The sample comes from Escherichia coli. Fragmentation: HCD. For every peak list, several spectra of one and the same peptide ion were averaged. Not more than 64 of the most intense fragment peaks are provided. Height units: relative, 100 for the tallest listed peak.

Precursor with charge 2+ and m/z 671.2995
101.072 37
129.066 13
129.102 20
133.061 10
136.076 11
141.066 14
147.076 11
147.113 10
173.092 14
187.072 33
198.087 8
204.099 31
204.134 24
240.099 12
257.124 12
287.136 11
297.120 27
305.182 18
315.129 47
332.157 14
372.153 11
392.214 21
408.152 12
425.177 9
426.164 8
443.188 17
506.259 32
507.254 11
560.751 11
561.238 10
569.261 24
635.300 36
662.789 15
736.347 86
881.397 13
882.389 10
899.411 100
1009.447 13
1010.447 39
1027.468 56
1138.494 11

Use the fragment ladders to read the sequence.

With a charge of 2+, the precursor at m/z 671.2995 amounts to 1340.584 Da as a neutral molecule.

Starting from water plus a proton (19.018), the y series reads from the C-terminus:
y1 147.113: +128.095 = K
y2 204.134: +57.021 = G
y3 305.182: +101.048 = T
y4 392.214: +87.032 = S
y5 506.259: +114.045 = N
y6 635.300: +129.041 = E
y7 736.347: +101.047 = T
y8 899.411: +163.064 = Y
y9 1027.468: +128.057 = Q
What is left from the last y ion to MH+: 314.12 = tentatively Q + W, order unknown

b fragments, read from the N-terminus, starting with one proton (1.007):
b? 187.072: +186.065 = tentatively W, or A + D, or E + G, order unknown
b? 315.129: +128.057 = Q
b? 443.188: +128.059 = Q

These singly charged ions give only part of the sequence: [186.065]QQYTENSTGK.

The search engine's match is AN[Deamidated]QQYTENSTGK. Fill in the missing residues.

186.065 Da is AN[Deamidated], whose residues add up to 186.064.
Its calculated mass is 1340.584 Da, and the precursor gives 1340.584.

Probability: 99%
Matched peaks: 147.11 -> y1, 204.13 -> y2, 305.18 -> y3, 392.21 -> y4, 506.26 -> y5, 635.30 -> y6, 736.35 -> y7, 899.41 -> y8, 1027.47 -> y9, 187.07 -> b2, 315.13 -> b3, 443.19 -> b4, 129.10 -> y1-H2O, 881.40 -> y8-H2O, 882.39 -> y8-NH3, 1010.45 -> y9-NH3, 569.26 -> y10-H2O++, 297.12 -> b3-H2O, 425.18 -> b4-H2O, 426.16 -> b4-NH3, 287.14 -> a3, 662.79 -> precursor-NH3++, 257.12 -> int. QQ, 372.15 -> int. N[Deamidated]QQ, 101.07 -> imm Q, 136.08 -> imm Y, 507.25 -> y5 isotope